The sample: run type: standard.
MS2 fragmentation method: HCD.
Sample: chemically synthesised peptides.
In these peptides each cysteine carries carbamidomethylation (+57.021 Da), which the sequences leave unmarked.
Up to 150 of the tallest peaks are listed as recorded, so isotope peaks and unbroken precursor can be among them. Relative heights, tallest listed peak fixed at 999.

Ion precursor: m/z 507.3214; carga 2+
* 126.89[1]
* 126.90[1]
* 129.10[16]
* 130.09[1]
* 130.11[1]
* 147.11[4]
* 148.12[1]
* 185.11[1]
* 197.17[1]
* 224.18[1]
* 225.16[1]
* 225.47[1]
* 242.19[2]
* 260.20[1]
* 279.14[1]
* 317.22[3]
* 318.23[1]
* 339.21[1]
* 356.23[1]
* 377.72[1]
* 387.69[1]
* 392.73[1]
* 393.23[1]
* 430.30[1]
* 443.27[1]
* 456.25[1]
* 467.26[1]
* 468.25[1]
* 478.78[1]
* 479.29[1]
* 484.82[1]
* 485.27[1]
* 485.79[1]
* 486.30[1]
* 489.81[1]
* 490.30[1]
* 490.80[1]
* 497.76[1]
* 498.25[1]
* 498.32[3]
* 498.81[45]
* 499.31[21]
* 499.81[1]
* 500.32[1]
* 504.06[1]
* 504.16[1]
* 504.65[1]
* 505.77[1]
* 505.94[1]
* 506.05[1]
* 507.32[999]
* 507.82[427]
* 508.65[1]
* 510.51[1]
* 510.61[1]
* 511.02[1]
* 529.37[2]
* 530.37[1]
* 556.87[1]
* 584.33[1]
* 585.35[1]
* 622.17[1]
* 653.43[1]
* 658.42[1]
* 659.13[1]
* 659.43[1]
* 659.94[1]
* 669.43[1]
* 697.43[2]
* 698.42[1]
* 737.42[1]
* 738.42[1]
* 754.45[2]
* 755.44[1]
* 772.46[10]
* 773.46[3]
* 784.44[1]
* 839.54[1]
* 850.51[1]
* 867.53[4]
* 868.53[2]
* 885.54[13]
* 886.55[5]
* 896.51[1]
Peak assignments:
y1 +K: 147.11
y2 +L: 260.20
y3 +G: 317.22
y4 +I: 430.30
y5 +V: 529.37
y6 +E: 658.42
y7 +N: 772.46
y8 +L: 885.54
y8^2: 443.27
b2 +KL: 242.19
b3 +N: 356.23
b4 +E: 485.27
b6 +VI: 697.43
b7 +G: 754.45
b7^2: 377.72
b8 +L: 867.53
y1-H2O: 129.10
y1-NH3: 130.09
y7-NH3: 755.44
b2-H2O: 224.18
b2-NH3: 225.16
b3-NH3: 339.21
b4-H2O: 467.26
b4-NH3: 468.25
b7-NH3: 737.42
b8-NH3: 850.51
a6: 669.43
a8: 839.54
precursor-H2O^2: 498.32
precursor-NH3^2: 498.81
precursor^2: 507.32
int(LNEV): 456.25
y1-H2O+i: 130.11
y1+i: 148.12
precursor-NH3^2+i: 499.31
precursor-NH3^2+2i: 499.81
precursor^2+i: 507.82
y5+i: 530.37
y6+i: 659.43
y7+i: 773.46
b8+i: 868.53
y8+i: 886.55
Best hit: KLNEVIGLK [confident, 99%]
Elemental formula: C46H84N12O13; Calculated monoisotopic mass: 1012.6281 Da; Mass error: +0.2 ppm; Bond coverage: 8 of 8